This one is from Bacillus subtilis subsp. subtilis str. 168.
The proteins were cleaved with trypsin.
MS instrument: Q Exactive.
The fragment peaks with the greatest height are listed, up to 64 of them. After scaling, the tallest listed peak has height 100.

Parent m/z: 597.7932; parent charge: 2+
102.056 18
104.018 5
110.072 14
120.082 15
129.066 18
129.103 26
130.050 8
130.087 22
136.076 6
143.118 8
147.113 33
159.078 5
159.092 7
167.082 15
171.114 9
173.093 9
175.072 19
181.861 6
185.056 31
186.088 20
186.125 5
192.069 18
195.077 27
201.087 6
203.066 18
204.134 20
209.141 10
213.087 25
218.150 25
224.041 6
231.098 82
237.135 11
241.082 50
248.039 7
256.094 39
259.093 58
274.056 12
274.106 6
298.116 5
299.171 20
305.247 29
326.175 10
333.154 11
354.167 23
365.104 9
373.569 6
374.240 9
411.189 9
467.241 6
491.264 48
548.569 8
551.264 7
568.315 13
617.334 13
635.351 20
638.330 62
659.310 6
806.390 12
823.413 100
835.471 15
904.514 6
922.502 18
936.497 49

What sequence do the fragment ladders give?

The precursor at m/z 597.7932 with charge 2+ has a neutral mass of 1193.572 Da.

Reading the y ions from the C-terminus, with water plus a proton (19.018) as the start:
y1 147.113: +128.095 = K
y2 218.150: +71.037 = A
y4 491.264: +273.114 = a gap that fits S + W (order open)
y5 638.330: +147.066 = F
y7 823.413: +185.083 = a gap that fits A + N, or G + Q (order open)
y8 936.497: +113.084 = L/I
The gap from the last y ion to the whole peptide (MH+) is 258.08, which corresponds to tentatively E + E

So far the sequence reads {258.08}L{185.083}F{273.114}AK, with masses in place of the unread parts. Read L as L or I.

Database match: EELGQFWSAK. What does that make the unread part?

The gap of 258.08 is EE, calculated 258.085.
The gap of 185.083 is GQ, calculated 185.080.
The gap of 273.114 is WS, calculated 273.111.
The peptide's calculated mass is 1193.572 Da.

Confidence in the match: 0.99
Assigned peaks: a1 = 102.056; F immonium = 120.082; y1-H2O = 129.103; y1-NH3 = 130.087; internal-LG-CO = 143.118; y1 = 147.113; internal-SA = 159.078; W immonium = 159.092; internal-LG = 171.114; internal-GQ = 186.088; y2 = 218.150; a2 = 231.098; b2-H2O = 241.082; b2 = 259.093; internal-LGQ = 299.171; internal-GQF = 333.154; b3-H2O = 354.167; b4-H2O = 411.189; y4 = 491.264; y5 = 638.330; y7-NH3 = 806.390; y7 = 823.413; y8 = 936.497